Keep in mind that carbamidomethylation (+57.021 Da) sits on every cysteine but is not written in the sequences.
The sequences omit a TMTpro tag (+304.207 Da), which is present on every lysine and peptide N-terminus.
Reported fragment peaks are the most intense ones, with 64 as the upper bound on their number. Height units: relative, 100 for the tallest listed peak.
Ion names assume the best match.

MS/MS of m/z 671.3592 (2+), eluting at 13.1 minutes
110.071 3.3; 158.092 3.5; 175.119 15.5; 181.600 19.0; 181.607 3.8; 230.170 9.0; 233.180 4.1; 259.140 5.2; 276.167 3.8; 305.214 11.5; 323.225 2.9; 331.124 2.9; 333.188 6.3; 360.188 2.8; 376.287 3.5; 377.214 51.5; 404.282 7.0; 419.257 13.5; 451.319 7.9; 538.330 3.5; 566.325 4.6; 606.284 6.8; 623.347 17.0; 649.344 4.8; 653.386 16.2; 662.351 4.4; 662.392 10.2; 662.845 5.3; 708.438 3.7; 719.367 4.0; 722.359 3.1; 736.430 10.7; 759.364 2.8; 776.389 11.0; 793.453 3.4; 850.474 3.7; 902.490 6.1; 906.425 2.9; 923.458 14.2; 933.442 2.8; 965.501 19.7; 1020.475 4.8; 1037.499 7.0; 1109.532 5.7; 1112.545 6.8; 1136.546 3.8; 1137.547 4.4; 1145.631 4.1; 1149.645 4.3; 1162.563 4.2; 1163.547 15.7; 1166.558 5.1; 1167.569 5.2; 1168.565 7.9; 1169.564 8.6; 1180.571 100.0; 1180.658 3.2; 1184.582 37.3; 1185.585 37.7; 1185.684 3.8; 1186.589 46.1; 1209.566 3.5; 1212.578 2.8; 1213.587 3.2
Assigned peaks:
mz,ion
175.119,y(1) +R
276.167,y(2) +T
377.214,y(3) +T
606.284,y(6) +GGD
719.367,y(7) +I
360.188,y(7)++
776.389,y(8) +G
923.458,y(9) +F
419.257,b(1) +N
566.325,b(2) +F
623.347,b(3) +G
736.430,b(4) +I
793.453,b(5) +G
850.474,b(6) +G
965.501,b(7) +D
158.092,y(1)-NH3
259.140,y(2)-NH3
759.364,y(8)-NH3
906.425,y(9)-NH3
538.330,a(2)
708.438,a(4)
662.351,precursor-H2O++
662.845,precursor-NH3++
331.124,GGDT internal
305.214,cleaved tag
Leading candidate: NFGIGGDTTR - very strong, 99%
Modifications: only the fixed ones
Calculated monoisotopic mass: 1340.7009 Da
Backbone bonds with an ion: 9 of 9
Organism: Mus musculus
Cleavage: one end was not made by the enzyme
Order not fixed by the main ion series: none

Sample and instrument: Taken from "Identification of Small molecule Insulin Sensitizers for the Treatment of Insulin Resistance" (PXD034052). In terms of species, the sample is from Mus musculus. The sample: multiplex: pooled TMTpro-16plex channels of mixed experimental conditions. The digesting enzyme was trypsin. The spectra come from Orbitrap Eclipse, and fragmentation was by HCD.